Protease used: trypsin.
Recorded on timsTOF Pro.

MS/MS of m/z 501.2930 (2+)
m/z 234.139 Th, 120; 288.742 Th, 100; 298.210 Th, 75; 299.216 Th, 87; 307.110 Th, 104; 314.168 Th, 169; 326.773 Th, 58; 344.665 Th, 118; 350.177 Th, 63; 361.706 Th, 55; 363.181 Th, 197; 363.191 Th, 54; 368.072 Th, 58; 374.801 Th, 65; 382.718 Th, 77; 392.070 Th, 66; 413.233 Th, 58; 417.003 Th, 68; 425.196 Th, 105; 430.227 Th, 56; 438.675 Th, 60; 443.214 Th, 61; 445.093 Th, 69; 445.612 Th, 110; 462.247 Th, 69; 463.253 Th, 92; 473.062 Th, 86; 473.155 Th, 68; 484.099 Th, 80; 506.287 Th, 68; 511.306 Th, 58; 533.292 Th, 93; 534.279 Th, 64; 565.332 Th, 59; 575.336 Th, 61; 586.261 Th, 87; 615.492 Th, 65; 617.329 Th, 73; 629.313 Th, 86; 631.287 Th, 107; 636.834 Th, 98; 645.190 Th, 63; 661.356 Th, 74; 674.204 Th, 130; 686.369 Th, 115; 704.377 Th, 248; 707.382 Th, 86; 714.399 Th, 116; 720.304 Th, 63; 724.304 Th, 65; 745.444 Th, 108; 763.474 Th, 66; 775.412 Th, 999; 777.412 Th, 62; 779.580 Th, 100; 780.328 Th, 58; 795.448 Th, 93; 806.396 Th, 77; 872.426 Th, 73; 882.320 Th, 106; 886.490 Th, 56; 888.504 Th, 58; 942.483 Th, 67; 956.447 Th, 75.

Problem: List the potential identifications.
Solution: IIAEIVESK
How sure: 0.99
Lower-ranked matches: none in contention

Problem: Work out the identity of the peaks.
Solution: y(2) (234.139) | b(3) (298.210) | int IAE (314.168) | y(3) (363.181) | int AEIV (413.233) | y(4) (462.247) | y(5) (575.336) | y(6)-H2O (686.369) | y(6) (704.377) | y(7) (775.412) | y(8) (888.504)